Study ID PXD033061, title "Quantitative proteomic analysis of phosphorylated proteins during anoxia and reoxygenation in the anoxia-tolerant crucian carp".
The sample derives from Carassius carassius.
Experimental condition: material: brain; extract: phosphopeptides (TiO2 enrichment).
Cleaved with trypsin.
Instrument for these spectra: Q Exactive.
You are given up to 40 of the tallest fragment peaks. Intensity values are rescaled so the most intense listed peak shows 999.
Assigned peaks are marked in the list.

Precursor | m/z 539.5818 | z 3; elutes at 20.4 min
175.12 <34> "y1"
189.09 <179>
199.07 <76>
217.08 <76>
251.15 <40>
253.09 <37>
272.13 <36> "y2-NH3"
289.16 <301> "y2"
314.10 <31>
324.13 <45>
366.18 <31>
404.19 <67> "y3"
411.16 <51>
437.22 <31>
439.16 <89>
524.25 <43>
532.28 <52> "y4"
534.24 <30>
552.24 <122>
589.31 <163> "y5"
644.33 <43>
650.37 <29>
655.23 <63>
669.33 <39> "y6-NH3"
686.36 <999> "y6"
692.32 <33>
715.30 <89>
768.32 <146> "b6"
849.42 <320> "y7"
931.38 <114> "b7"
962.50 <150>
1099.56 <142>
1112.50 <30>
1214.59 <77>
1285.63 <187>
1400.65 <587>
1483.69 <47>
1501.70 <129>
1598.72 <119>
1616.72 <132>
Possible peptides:
* VEYTQM(ox)YPGKDNR (99%)
PTMs: oxidation on M6 | Chemical formula: C69H105N19O24S | Monoisotopic mass: 1615.7301 Da | Measured neutral mass: 1615.724 Da | Residues the ladder does not order: V1-M6